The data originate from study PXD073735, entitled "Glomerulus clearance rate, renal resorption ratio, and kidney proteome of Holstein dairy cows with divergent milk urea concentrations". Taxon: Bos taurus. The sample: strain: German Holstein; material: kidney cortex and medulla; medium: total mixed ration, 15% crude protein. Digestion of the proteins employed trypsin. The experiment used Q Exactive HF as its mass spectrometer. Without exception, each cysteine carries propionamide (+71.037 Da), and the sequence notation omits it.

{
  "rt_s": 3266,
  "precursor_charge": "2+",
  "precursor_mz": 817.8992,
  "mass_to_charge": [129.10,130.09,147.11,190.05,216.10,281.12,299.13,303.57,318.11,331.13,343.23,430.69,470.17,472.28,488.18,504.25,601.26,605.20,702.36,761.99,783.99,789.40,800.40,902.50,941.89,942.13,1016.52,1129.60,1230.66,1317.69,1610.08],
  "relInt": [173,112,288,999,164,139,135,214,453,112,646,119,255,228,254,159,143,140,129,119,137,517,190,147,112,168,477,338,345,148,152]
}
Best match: [Acetyl]-M[Oxidation]QSTLNLSTEEPVK (confidence 99%)
Mods: acetylation on the N-terminus and oxidation on M1 | Calculated monoisotopic mass: 1633.7869 Da | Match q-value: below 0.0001 | Species: Bos taurus | Measured neutral mass: 1633.784 Da | Order not fixed by the main ion series: T9-E10, P12-V13
What each peak is: 190.05 = b1 | 343.23 = y3 | 789.40 = y7 | 1016.52 = y9 | 318.11 = b2 | 1230.66 = y11 | 1129.60 = y10 | 147.11 = y1 | 488.18 = b4-H2O | 472.28 = y4 | 129.10 = y1-H2O | 216.10 = internal QS | 1317.69 = y12 | 902.50 = y8 | 601.26 = b5-H2O | 702.36 = y6 | 130.09 = y1-NH3